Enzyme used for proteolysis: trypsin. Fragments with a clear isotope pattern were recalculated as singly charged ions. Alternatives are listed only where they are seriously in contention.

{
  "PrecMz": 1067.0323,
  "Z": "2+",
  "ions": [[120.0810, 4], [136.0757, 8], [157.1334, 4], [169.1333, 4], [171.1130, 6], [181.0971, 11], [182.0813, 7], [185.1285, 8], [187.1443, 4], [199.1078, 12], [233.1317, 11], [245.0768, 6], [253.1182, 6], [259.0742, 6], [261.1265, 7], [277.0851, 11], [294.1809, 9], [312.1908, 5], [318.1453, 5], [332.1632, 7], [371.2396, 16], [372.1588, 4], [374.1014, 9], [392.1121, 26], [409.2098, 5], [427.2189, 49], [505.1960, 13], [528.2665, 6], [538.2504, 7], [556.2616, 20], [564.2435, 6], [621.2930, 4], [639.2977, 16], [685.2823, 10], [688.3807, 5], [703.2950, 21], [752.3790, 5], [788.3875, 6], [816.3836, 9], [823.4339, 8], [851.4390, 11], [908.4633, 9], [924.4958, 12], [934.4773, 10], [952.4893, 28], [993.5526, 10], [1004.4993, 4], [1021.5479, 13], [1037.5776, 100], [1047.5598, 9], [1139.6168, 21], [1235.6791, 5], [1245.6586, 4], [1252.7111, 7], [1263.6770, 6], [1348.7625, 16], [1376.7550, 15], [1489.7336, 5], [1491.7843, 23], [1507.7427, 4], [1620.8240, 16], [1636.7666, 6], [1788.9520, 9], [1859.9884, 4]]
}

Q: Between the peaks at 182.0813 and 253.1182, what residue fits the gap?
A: The gap comes to 71.0369. The residue that fits is alanine (A), residue mass 71.0371.

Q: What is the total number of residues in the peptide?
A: 18 amino acid residues.

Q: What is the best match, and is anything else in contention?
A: LTRPGYYTIPTLDEM[Oxidation]IAY
Match confidence: almost certain, 99%

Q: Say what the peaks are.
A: y(1) at 182.0813; y(2) at 253.1182; b(3) at 371.2396; b(6) at 688.3807; b(7) at 851.4390; b(8) at 952.4893; b(11) at 1263.6770; b(12) at 1376.7550; b(13) at 1491.7843; b(14) at 1620.8240; y(9)-CH4SO at 1004.4993; b(8)-H2O at 934.4773; b(9)-H2O at 1047.5598; b(11)-H2O at 1245.6586; a(2) at 187.1443; a(8) at 924.4958; a(11) at 1235.6791; a(12) at 1348.7625; TIP-H2O internal at 294.1809; TIP internal at 312.1908; PGY internal at 318.1453; M[Oxidation]IA internal at 332.1632; DEM[Oxidation]-H2O internal at 374.1014; DEM[Oxidation] internal at 392.1121; PTLD internal at 427.2189; LDEM[Oxidation] internal at 505.1960; PTLDE internal at 556.2616; PTLDEM[Oxidation] internal at 703.2950; Y immonium at 136.0757

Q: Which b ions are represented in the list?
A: b3, b6, b7, b8, b11, b12, b13 and b14.